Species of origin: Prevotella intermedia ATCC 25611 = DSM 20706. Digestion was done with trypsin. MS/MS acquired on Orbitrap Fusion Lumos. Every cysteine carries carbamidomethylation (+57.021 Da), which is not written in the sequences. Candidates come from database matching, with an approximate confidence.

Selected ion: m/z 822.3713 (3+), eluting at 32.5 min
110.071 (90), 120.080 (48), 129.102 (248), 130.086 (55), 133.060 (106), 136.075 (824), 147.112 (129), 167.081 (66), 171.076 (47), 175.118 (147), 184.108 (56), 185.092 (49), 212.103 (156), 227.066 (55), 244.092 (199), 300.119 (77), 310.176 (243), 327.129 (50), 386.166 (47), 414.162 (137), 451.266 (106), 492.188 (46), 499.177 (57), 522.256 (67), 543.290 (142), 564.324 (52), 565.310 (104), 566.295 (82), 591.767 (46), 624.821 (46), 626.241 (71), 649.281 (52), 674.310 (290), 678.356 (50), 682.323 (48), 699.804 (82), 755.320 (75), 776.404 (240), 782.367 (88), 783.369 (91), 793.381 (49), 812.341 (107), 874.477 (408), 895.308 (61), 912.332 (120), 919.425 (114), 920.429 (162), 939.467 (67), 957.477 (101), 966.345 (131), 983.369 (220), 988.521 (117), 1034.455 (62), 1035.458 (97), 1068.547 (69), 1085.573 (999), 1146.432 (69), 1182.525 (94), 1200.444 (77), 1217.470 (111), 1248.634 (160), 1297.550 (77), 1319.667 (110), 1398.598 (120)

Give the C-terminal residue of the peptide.
Lysine [K].

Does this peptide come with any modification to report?
No modifications to list.

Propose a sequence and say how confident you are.
  PSDNPDNGDAYAYPNPVRPDYK 99%

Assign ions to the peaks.
1085.57	y(9)
136.08	Y immonium
874.48	y(7)
129.10	y(1)-H2O
310.18	y(2)
983.37	b(10)
244.09	internal-GDA
920.43	y(16)++
1248.63	y(10)
212.10	internal-NP
543.29	y(9)++
414.16	b(4)
966.35	b(10)-NH3
147.11	y(1)
912.33	b(9)
988.52	y(8)
1217.47	b(12)
1319.67	y(11)
565.31	internal-PVRPD
300.12	b(3)
1200.44	b(12)-NH3
626.24	b(6)
1068.55	y(9)-NH3
1146.43	b(11)
522.26	y(4)
167.08	b(2)-H2O
895.31	b(9)-NH3
499.18	internal-PDNGD
184.11	internal-NP-CO
130.09	y(1)-NH3
564.32	internal-PNPVR
678.36	y(5)
327.13	internal-DNP
185.09	b(2)
386.17	a(4)
624.82	y(10)++

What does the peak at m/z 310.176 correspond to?
mz=310.176; ion=y(2); description=the last 2 residues (YK), charge 1+

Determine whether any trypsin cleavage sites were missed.
The peptide contains none.